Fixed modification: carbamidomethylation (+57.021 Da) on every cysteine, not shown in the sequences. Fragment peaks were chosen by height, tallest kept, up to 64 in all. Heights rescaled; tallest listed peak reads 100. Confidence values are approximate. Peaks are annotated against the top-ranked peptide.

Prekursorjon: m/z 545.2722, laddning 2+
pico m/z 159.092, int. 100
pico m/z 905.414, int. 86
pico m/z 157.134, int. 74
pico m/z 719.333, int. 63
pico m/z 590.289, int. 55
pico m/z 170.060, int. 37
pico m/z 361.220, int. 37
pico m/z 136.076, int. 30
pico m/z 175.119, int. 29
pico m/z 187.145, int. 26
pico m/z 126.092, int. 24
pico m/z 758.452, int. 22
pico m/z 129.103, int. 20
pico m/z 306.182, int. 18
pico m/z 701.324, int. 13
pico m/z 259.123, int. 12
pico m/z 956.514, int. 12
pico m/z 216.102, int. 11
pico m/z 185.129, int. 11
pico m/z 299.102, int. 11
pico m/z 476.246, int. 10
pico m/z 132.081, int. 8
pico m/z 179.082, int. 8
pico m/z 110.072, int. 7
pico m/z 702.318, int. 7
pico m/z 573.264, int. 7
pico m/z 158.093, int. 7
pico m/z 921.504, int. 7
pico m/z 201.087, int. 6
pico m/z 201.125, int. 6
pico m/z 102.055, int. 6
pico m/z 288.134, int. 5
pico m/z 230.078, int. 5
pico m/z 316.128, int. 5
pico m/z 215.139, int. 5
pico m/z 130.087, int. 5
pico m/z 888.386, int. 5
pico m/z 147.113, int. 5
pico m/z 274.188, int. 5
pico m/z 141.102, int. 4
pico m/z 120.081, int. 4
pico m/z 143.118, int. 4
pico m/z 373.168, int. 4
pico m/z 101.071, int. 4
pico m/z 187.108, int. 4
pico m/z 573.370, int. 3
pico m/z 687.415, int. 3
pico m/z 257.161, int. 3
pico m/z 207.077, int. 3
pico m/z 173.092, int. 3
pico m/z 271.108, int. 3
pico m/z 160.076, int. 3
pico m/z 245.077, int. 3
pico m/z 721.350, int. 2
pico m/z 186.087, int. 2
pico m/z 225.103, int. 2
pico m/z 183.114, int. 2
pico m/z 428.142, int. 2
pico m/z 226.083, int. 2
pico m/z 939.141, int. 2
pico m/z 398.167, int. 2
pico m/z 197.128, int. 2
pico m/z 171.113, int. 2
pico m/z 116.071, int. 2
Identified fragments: 175.119 (y1) | 274.188 (y2) | 361.220 (y3) | 476.246 (y4) | 590.289 (y5) | 719.333 (y6) | 905.414 (y7) | 185.129 (b2) | 158.093 (y1-17) | 257.161 (y2-17) | 573.264 (y5-17) | 701.324 (y6-18) | 888.386 (y7-17) | 157.134 (a2) | 187.108 (SV internal) | 230.078 (ND internal) | 288.134 (WE-28 internal) | 316.128 (WE internal) | 102.055 (imm. E) | 159.092 (imm. W)
Match: AIWENDSVR - 0.99
Mods: none
Formula: C47H72N14O16
Monoisotopic mass: 1088.5251 Da
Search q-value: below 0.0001
Neutral mass: 1088.530 Da
Order not fixed by the main ion series: A1-I2

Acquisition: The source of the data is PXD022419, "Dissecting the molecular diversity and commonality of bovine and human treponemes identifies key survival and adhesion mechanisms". Sample conditions: material: cell pellet. Digestion protease: trypsin. Analysis was carried out on Q Exactive.